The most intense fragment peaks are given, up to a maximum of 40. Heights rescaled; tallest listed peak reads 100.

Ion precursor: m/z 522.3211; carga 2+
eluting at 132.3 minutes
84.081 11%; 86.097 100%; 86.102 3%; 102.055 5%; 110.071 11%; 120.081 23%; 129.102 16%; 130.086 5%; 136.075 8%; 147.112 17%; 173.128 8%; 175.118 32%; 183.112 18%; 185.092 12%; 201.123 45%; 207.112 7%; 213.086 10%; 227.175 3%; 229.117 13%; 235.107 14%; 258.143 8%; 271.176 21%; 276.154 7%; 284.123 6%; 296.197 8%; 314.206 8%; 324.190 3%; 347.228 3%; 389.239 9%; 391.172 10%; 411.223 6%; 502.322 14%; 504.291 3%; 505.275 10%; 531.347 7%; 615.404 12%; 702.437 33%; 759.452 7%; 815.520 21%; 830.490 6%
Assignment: EVLSLLLEK
Match probability: 0.99
Also possible: none close
Modifications: none; Formula: C48H86N10O15; Monoisotopic mass: 1042.6274 Da; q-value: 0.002; From protein: General negative regulator of transcription subunit 1 (CDC39, P25655); Location: 1439-1447; Protein's organism: Saccharomyces cerevisiae; Observed mass: 1042.628 Da; Order not shown by the fragments: E1-V2
Interpreted peaks:
y1: 147.112
y2: 276.154
y3: 389.239
y4: 502.322
y5: 615.404
y6: 702.437
y7: 815.520
b2: 229.117
y1-H2O: 129.102
y1-NH3: 130.086
y2-H2O: 258.143
b3-H2O: 324.190
b4-H2O: 411.223
a1: 102.055
a2: 201.123
a3: 314.206
int(LL): 227.175
imm K-NH3: 84.081
imm L/I: 86.097

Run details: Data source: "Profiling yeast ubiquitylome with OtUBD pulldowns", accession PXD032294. organism=Saccharomyces cerevisiae. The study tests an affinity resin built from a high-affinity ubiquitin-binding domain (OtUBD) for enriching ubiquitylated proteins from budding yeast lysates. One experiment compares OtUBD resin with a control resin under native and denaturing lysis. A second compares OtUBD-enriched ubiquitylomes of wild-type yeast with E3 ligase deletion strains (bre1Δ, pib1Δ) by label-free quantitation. Sample details: material: whole cell lysate, affinity pulldown eluate; medium: YPD; time: mid-exponential phase. Proteins were proteolysed with trypsin. Instrument used: Q Exactive.